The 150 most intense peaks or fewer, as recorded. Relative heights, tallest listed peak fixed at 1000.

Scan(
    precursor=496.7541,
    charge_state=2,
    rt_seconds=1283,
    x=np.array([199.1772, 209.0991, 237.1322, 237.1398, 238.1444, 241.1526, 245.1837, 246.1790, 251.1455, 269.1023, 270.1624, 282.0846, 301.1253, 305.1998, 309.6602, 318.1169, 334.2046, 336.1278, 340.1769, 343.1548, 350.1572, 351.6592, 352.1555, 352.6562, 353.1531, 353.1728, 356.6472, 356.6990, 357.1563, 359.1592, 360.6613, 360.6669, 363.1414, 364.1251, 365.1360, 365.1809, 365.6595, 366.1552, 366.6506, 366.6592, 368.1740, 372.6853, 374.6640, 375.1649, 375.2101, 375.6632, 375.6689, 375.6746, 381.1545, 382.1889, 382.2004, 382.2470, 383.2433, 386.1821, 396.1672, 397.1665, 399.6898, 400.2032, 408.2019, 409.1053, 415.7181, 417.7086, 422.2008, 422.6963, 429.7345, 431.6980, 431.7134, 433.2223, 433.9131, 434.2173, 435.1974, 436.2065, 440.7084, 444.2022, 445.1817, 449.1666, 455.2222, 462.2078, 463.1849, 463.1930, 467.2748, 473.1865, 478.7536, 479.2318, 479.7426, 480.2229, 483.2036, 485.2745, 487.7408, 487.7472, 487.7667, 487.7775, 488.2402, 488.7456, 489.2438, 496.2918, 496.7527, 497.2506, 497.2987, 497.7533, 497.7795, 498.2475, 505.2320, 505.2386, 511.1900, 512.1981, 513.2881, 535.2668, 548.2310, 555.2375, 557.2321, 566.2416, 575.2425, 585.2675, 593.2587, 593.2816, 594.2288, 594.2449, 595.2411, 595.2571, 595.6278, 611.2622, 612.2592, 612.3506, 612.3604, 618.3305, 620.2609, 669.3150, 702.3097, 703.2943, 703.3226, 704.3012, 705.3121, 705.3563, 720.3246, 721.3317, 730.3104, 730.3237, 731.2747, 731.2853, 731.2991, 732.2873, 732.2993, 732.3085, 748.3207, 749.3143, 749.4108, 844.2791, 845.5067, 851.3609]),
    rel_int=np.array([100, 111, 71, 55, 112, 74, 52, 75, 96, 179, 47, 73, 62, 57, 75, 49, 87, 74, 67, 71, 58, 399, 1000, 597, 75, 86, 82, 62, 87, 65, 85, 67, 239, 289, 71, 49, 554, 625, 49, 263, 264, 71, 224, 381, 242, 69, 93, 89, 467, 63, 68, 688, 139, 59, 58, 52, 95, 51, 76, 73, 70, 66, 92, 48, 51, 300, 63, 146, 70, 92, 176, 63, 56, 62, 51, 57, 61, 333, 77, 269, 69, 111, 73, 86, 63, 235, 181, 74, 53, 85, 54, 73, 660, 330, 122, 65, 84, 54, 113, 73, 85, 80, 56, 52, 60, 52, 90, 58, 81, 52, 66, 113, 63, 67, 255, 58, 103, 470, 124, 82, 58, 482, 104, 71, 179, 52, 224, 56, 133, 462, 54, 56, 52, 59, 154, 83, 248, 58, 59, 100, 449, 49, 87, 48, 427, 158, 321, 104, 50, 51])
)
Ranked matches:
#1 QDHVMHLL | 0.99
Chemical formula: C43H69N13O12S; Monoisotopic mass: 991.4909 Da; Mass error: +2.7 ppm; Explained intensity: 45%; Bond coverage: 5 of 7; Source protein: H-2 class II histocompatibility antigen gamma chain (Cd74, P04441); Residues: 122-129; Measured neutral mass: 991.494 Da
Matched peaks:
ion	m/z
y2	245.1837
y3	382.2470
y4	513.2881
y5	612.3506
y6	749.4108
y6^2	375.2101
b3	381.1545
b4	480.2229
b5	611.2622
b6	748.3207
b6^2	374.6640
b3-18	363.1414
b3-17	364.1251
b4-18	462.2078
b4-17	463.1930
b5-18	593.2587
b5-17	594.2288
b6-18	730.3104
b6-17	731.2991
b6-18^2	365.6595
b6-17^2	366.1552
b7-18^2	422.2008
b7-17^2	422.6963
a3	353.1531
a6	720.3246
precursor-18^2	487.7472
precursor-17^2	488.2402
precursor^2	496.7527
int. HVM	368.1740
int. MHL	382.1889
int. DHVM	483.2036
int. HVMH	505.2320
b6-17^2 isotope	366.6592
precursor-17^2 isotope	488.7456
precursor-17^2 2nd isotope	489.2438
precursor^2 isotope	497.2506
a6 isotope	721.3317
b6-17 isotope	732.2993
b6-17 isotope	732.3085

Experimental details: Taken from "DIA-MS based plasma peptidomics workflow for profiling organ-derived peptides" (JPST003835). Source species: Mus musculus. Endogenous peptide extraction from mouse plasma (6 µL equivalent) and organs (400 µg equivalent); timsTOF HT LC-MS with DDA and DIA acquisition; some liver DDA runs compare precursor charge ranges 1-5 and 2-5. Experimental condition: material: plasma; extract: endogenous peptide extract. Measurement was carried out with no protease digestion. The instrument in this experiment was timsTOF HT.